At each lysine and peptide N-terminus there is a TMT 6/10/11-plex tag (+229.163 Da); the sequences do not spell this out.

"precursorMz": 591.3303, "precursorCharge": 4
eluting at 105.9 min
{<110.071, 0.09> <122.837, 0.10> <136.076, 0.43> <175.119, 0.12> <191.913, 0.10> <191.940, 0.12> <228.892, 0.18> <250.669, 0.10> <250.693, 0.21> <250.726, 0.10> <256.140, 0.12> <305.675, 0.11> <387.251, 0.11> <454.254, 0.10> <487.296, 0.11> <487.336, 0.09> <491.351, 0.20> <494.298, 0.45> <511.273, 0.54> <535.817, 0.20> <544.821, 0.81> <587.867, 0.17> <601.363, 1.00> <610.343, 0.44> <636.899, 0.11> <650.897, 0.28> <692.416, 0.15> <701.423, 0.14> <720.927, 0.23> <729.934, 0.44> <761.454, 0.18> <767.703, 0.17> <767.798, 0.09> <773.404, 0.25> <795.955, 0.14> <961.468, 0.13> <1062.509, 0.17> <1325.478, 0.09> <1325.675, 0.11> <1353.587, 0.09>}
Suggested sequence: AKDVDTLVTGMYVGHAAR
Confidence: 99%
Other candidates: none
Monoisotopic mass: 2361.2880 Da
Precursor mass error: +1.7 ppm
Explained intensity: 72%
Bonds covered: 12 of 17
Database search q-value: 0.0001
Taxon: Lacticaseibacillus rhamnosus
Order not fixed by the main ion series: A1-D3, V4-D5, H15-A17
Peak annotations: 601.36 -> b7++ | 544.82 -> b6++ | 511.27 -> y5+ | 494.30 -> b5++ | 610.34 -> y6+ | 729.93 -> b10++ | 136.08 -> immonium Y | 650.90 -> b8++ | 773.40 -> y7+ | 720.93 -> b10-H2O++ | 535.82 -> b6-H2O++ | 1062.51 -> y10+ | 692.42 -> b9-H2O++ | 701.42 -> b9++ | 961.47 -> y9+ | 256.14 -> y5++ | 175.12 -> y1+ | 305.68 -> y6++ | 387.25 -> b3++ | 454.25 -> y4+ | 110.07 -> immonium H

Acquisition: The sample under study is from Lacticaseibacillus rhamnosus. Experimental condition: strain: BS-Pro-8 (KCTC 15876BP); material: bacterial vesicles (extracellular vesicles and cell-derived vesicles, pooled); method: TMT 6-plex, nano-LC C18, Orbitrap Exploris 480; tmt channels: extracellular vesicles and cell-derived vesicles. Proteolytic enzyme: trypsin. Fragmentation was done with HCD.